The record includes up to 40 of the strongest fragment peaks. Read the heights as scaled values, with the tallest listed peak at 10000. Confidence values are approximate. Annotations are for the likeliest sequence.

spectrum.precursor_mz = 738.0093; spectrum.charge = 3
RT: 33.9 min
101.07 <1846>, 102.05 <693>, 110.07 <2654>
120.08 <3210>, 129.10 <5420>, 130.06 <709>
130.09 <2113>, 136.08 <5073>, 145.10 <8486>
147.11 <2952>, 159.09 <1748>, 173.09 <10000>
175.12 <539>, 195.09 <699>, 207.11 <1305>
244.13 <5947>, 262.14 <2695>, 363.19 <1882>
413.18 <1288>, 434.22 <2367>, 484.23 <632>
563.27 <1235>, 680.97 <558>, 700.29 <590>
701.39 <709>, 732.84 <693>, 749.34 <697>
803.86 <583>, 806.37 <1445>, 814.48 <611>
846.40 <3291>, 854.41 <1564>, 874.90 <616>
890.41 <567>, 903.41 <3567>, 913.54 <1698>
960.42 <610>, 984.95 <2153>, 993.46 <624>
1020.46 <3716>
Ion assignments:
147.11 y(1)
262.14 y(2)
363.19 y(3)
434.22 y(4)
563.27 y(5)
749.34 y(6)
846.40 y(7)
993.46 y(8)
732.84 y(12)++
806.37 y(13)++
874.90 y(14)++
903.41 y(15)++
984.95 y(16)++
1020.46 y(17)++
173.09 b(2)
244.13 b(3)
129.10 y(1)-H2O
130.09 y(1)-NH3
145.10 a(2)
195.09 int GH
413.18 int PWE
700.29 int PWEATD
102.05 Imm-E
110.07 Imm-H
120.08 Imm-F
136.08 Imm-Y
159.09 Imm-W
Candidates, best first:
  TAAYGHFGREEFPWEATDK: 99%
PTMs: none; Calculated mass: 2211.0021 Da; Protein match: S-adenosylmethionine synthase (metK, Q9KUP3); Protein positions: 356-374; Order not shown by the fragments: T1-A2, G8-E11

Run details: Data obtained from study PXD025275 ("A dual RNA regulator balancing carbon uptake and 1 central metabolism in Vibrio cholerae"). Origin (species): Vibrio cholerae O1 biovar El Tor str. N16961. Anti-FLAG co-immunoprecipitation from mid-log LB cultures; SP3 cleanup, reduction, alkylation, trypsin digestion; nanoLC on Acclaim PepMap C18 (50 cm) coupled to Q Exactive Plus; Proteome Discoverer SequestHT search. The sample: material: cell lysate immunoprecipitate; genotype: wild type with SPA-tagged vcdP over-expression plasmid; treatment: anti-FLAG pull-down; medium: LB; time: mid-log phase. Enzyme: trypsin. Spectra from Q Exactive Plus, fragmentation method HCD.